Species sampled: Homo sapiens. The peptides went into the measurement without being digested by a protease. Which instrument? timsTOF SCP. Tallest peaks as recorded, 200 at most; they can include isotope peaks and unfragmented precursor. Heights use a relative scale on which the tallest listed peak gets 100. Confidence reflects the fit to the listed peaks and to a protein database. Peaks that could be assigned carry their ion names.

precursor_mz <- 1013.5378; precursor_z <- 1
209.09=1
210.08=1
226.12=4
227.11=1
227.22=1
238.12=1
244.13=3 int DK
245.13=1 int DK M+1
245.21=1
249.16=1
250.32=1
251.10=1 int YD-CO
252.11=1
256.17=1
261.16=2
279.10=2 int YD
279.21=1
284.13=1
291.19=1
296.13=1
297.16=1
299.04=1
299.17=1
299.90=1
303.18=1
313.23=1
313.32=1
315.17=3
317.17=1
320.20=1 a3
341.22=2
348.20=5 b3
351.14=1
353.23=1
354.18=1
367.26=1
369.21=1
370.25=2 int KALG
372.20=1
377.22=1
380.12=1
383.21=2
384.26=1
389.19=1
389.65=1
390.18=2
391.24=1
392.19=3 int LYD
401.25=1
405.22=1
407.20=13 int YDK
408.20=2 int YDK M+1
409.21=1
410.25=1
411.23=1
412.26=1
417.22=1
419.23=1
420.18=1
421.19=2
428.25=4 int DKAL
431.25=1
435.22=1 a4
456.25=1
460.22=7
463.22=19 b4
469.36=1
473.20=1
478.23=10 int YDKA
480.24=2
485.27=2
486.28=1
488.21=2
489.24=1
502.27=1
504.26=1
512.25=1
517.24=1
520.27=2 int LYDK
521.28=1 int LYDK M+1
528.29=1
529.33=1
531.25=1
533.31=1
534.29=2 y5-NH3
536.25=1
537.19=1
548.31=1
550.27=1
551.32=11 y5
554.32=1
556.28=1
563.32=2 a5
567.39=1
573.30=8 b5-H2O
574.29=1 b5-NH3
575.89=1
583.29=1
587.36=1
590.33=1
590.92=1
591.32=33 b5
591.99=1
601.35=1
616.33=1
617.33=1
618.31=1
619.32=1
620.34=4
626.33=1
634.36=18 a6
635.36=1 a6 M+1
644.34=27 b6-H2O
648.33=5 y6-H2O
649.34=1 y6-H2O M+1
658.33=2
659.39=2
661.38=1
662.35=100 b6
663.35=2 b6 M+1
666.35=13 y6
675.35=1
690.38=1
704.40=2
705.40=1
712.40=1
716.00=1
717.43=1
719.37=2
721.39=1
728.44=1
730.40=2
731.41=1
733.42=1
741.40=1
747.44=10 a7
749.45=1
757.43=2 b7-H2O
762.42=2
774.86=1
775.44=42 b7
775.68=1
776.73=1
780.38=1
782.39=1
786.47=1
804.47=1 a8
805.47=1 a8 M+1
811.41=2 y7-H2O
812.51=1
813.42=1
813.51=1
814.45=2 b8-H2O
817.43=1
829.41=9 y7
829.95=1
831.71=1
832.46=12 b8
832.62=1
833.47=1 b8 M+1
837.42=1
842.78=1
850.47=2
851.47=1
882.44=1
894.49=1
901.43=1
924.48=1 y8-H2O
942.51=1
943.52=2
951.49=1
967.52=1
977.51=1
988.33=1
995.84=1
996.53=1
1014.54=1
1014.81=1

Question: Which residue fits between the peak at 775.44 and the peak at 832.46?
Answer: That is a gap of 57.02, so it matches glycine (G) (residue mass 57.02).

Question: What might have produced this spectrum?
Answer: ALYDKALGY
Conf.: very strong

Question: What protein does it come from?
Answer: Tetratricopeptide repeat protein 22 (TTC22, Q5TAA0), residues 178 to 186.